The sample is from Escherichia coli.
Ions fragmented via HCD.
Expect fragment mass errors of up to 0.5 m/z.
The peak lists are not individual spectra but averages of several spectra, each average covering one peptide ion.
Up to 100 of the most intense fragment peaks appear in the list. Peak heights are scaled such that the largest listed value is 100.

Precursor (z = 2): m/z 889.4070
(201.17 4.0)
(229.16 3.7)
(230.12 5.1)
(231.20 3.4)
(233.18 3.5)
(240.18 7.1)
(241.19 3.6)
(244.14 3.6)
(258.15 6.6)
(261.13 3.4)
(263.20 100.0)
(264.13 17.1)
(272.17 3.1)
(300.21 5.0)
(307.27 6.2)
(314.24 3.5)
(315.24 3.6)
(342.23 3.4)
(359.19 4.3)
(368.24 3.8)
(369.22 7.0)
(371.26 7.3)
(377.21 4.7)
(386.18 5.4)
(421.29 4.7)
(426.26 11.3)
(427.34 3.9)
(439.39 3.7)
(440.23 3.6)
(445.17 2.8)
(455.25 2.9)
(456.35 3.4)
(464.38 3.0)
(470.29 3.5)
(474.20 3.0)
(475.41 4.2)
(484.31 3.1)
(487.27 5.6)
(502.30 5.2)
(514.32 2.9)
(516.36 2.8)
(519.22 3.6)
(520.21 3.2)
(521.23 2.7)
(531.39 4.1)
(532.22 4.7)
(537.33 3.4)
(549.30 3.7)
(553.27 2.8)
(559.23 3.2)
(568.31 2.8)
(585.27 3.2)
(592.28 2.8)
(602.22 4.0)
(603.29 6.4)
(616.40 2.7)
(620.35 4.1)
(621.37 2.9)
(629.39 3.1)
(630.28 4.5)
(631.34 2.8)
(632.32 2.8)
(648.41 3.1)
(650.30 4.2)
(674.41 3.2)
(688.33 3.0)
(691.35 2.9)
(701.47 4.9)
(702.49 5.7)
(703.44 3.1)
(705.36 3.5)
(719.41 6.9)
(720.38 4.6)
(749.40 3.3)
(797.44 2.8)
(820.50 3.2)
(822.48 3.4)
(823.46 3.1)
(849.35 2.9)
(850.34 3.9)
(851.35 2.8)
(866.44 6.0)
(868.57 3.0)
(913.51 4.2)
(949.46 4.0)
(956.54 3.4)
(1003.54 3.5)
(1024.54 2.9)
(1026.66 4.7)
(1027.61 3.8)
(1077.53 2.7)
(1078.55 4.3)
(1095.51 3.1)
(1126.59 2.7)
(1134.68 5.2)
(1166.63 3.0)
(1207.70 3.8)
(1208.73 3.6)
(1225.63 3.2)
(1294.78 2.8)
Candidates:
* VTGFDQAFTQEQYPF | 99%
Molecular formula: C83H112N18O26; Theoretical neutral mass: 1776.7995 Da; Intensity explained: 36%; Bonds covered: 8 of 14; From protein: 2,3-dihydro-2,3-dihydroxybenzoate dehydrogenase (entA, P15047); Residues: 32-46; Organism: Escherichia coli
Peak identities: y2 = 263.20, y3 = 426.26, b3-18 = 240.18, b7 = 719.41, b3 = 258.15, b8 = 866.44, b5-18 = 502.30, a3 = 230.12, b6-18 = 630.28, b10-17 = 1078.55, a6 = 620.35, b2 = 201.17, b9-18 = 949.46, y3 isotope = 427.34, b10 = 1095.51, b6 = 648.41, b10-18 = 1077.53